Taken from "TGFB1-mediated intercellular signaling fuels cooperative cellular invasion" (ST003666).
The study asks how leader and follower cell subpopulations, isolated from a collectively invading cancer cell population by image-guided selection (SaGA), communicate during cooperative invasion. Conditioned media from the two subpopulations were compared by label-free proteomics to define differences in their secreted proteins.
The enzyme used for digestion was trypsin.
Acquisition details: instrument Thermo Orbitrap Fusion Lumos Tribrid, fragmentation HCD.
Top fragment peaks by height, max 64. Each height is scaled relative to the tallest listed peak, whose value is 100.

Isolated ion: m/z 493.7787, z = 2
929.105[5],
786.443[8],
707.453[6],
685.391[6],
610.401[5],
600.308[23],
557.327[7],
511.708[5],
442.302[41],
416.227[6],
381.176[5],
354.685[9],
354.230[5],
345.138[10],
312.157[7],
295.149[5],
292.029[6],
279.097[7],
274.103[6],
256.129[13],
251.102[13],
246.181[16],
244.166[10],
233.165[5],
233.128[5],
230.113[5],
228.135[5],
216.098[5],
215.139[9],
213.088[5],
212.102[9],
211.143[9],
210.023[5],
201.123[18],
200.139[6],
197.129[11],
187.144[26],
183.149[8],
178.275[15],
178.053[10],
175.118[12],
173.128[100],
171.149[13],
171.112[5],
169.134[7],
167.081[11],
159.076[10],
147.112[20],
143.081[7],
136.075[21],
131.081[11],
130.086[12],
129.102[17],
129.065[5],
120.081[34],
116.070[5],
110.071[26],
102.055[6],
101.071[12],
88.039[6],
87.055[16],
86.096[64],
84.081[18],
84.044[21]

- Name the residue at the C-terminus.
  K (lysine).

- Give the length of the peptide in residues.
  9 amino acid residues.

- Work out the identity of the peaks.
  173.128 [a(2)], 86.096 [imm L/I], 442.302 [y(4)], 84.044 [imm Q-NH3], 147.112 [y(1)], 201.123 [b(2)], 84.081 [imm K-NH3], 129.102 [y(1)-H2O], 246.181 [y(2)], 130.086 [y(1)-NH3], 101.071 [imm Q], 345.138 [internal TQD], 786.443 [y(7)], 557.327 [y(5)], 312.157 [internal DPV], 88.039 [imm D], 685.391 [y(6)]

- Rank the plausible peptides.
  1. SLTQDPVVK 99%

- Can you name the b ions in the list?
  b2.

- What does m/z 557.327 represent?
  Peak m/z 557.327 -> y(5): the last 5 residues (DPVVK), charge 1+.

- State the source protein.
  Heat shock 70 kDa protein 4L (HSPA4L, O95757), residues 759 to 767.